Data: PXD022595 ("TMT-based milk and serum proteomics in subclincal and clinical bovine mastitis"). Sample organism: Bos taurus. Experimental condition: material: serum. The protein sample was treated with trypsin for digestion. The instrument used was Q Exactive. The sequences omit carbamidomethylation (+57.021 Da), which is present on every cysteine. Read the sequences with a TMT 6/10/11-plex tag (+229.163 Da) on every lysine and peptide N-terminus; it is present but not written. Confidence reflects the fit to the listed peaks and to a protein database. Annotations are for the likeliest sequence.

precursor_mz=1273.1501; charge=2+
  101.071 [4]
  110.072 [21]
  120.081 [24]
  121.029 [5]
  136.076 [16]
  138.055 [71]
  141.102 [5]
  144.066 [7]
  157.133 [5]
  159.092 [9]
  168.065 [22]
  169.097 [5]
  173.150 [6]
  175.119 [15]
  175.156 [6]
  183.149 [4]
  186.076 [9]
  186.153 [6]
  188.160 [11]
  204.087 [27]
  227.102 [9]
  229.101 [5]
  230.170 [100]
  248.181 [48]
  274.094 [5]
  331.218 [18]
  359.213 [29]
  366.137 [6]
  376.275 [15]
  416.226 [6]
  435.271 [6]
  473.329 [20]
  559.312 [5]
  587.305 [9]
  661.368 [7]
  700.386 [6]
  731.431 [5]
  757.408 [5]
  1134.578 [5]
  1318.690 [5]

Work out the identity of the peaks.
101.071 Imm-Q
120.081 Imm-F
136.076 Imm-Y
175.119 y(1)
230.170 whole tag
331.218 a(1)
359.213 b(1)
435.271 y(3)
559.312 a(3)
587.305 b(3)
661.368 y(5)
700.386 b(4)
757.408 b(5)
1318.690 y(10)

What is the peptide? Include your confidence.
EPMIGVNQELAYFYPELFR - very strong